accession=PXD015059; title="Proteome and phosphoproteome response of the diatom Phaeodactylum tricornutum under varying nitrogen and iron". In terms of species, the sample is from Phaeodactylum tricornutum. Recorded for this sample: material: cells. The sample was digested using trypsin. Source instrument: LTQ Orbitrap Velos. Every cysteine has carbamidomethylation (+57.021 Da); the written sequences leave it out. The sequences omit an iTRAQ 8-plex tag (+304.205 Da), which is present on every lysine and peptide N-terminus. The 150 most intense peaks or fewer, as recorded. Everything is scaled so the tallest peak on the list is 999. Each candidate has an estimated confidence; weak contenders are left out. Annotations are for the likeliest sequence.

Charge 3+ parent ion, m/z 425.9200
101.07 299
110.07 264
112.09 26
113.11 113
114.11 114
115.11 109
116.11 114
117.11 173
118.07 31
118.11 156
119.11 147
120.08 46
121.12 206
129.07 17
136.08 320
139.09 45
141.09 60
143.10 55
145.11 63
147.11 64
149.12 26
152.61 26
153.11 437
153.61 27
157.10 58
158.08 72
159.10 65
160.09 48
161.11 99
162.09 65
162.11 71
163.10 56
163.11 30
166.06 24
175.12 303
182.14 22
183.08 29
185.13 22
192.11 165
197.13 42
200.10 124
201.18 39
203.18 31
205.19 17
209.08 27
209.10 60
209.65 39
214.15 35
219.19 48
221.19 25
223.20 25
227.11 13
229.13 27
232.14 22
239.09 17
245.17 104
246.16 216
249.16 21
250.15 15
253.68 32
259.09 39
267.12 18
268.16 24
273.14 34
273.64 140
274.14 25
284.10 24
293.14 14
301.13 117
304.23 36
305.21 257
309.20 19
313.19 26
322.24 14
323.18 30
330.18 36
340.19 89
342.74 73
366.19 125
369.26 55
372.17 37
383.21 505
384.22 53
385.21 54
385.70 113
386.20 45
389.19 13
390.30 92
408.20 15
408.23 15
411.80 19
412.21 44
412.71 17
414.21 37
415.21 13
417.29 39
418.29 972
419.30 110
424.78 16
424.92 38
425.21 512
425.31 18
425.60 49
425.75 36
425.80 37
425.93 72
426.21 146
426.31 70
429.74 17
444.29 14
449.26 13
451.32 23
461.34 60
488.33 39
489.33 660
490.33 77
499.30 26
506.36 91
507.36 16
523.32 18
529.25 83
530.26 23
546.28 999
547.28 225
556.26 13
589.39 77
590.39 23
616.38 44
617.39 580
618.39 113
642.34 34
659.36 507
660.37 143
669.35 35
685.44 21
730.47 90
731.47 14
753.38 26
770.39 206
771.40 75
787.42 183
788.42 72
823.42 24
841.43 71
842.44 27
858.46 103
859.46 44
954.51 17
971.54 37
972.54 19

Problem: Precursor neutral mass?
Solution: 1274.738 Da, calculated as (m/z − 1.00728) × 3.

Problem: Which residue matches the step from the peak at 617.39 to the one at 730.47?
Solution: The distance between the peaks is 113.08, which fits the residue mass of leucine or isoleucine (L/I), 113.08.

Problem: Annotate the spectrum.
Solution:
y4+: 546.28
b1+: 418.29
b2+: 489.33
b3+: 617.39
y5+: 659.36
y3+: 383.21
immonium Y: 136.08
y1+: 175.12
immonium Q: 101.07
immonium H: 110.07
y4+ 13C: 547.28
y2+: 246.16
tag reporter: 121.12
y6-NH3+: 770.39
y6+: 787.42
tag reporter: 117.11
y3++: 192.11
tag reporter: 118.11
tag reporter: 119.11
y5+ 13C: 660.37
y4++: 273.64
y3-NH3+: 366.19
int. AQ: 200.10
int. YH: 301.13
tag reporter: 114.11
tag reporter: 116.11
y6-NH3++: 385.70
tag reporter: 113.11
b3+ 13C: 618.39
b1+ 13C: 419.30
tag reporter: 115.11
y7+: 858.46
a1+: 390.30
b4+: 730.47
y4-NH3+: 529.25
b2+ 13C: 490.33
a3+: 589.39
y6-NH3+ 13C: 771.40
y6+ 13C: 788.42
y7-NH3+: 841.43
int. HA: 209.10
a2+: 461.34
y3+ 13C: 384.22
y6-NH3++ 13C: 386.20
y7+ 13C: 859.46
int. IYH: 414.21
int. YHA: 372.17
y5++: 330.18
y5-NH3+: 642.34
int. YH-CO: 273.14
y7-NH3+ 13C: 842.44
y2-NH3+: 229.13
immonium R-NH3: 112.09
int. AQI: 313.19
y4++ 13C: 274.14
y7++: 429.74
b4+ 13C: 731.47

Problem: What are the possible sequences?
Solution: LAQIYHAR
Confidence in the match: 99%

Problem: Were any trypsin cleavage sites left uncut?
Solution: It has none.

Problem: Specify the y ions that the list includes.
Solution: y1, y2, y3, y4, y5, y6 and y7.

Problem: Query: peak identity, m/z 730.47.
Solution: m/z 730.47 is due to b4+, that is, the first 4 residues (LAQI), charge 1+.